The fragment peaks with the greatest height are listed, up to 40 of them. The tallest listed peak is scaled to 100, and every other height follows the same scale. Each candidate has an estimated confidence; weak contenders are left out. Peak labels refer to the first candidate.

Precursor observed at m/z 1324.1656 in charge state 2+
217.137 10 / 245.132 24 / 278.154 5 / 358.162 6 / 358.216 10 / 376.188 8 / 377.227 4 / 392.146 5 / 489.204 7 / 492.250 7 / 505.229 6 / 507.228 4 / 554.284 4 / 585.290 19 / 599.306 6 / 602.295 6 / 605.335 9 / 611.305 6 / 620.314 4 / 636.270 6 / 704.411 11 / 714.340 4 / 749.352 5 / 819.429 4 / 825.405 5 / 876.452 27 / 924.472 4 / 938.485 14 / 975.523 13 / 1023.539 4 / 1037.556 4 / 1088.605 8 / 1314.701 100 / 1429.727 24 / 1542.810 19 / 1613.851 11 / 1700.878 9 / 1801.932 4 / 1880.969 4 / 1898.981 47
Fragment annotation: 278.154 y2; 377.227 y3; 492.250 y4; 605.335 y5; 819.429 y7; 876.452 y8; 975.523 y9; 1088.605 y10; 1314.701 y12; 1429.727 y13; 1542.810 y14; 1613.851 y15; 1700.878 y16; 1801.932 y17; 1898.981 y18; 245.132 b2; 358.216 b3; 620.314 b5; 749.352 b6; 1880.969 y18-18; 217.137 a2; 376.188 LFD internal; 392.146 FDE internal; 505.229 LFDE internal; 507.228 MLFD internal; 585.290 PTSALD internal; 611.305 PELVGD internal
Best match: LMLFDEPTSALDPELVGDVLDVMK (prob. 0.99)
Modifications: none
Elemental formula: C118H191N25O39S2
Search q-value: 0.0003
Species: Streptomyces rimosus
Observed mass: 2646.317 Da

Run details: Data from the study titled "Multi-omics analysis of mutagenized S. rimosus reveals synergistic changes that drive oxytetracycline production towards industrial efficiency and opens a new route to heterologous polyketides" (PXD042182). The material is from Streptomyces rimosus subsp. rimosus. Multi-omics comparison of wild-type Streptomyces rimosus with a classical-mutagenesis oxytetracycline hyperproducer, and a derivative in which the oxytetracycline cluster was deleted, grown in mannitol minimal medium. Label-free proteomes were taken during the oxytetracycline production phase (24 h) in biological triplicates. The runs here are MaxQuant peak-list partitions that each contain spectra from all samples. Experimental condition: material: cells. Enzyme: trypsin. Which instrument? Q Exactive HF. Note that fragments of known charge are reported as if singly charged.